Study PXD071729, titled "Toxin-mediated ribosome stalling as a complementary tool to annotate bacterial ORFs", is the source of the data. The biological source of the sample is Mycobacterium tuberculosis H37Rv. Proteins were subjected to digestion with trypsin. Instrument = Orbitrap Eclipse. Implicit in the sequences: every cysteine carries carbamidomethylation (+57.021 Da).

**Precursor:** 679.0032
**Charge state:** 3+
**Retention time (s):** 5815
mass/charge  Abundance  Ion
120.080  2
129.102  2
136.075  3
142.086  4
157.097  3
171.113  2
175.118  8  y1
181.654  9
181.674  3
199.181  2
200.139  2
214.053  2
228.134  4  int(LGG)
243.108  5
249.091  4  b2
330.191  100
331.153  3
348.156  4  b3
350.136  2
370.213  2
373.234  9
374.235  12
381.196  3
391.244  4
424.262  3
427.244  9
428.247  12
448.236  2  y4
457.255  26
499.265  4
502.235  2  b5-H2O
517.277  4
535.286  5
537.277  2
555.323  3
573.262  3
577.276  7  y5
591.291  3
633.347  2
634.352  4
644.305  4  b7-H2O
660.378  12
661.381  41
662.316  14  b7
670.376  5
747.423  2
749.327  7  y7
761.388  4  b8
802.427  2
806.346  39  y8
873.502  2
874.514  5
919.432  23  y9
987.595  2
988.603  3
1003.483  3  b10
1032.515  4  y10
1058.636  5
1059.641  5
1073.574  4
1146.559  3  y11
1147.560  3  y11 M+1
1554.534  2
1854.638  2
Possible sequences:
#1 TM[Oxidation]VATAAVQNLLGGDEAMAR: 99%
Chemical formula: C83H143N25O30S2
Precursor error: +0.2 ppm
Share of listed intensity explained: 28%
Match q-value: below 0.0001
Protein: Possible iron-regulated short-chain dehydrogenase/reductase (Rv3224, O05842)
Residues: 194-213
Species: Mycobacterium tuberculosis
Observed mass: 2033.988 Da
Stretches of unproven order: T1-M2, A4-A7, G14-D15, A17-A19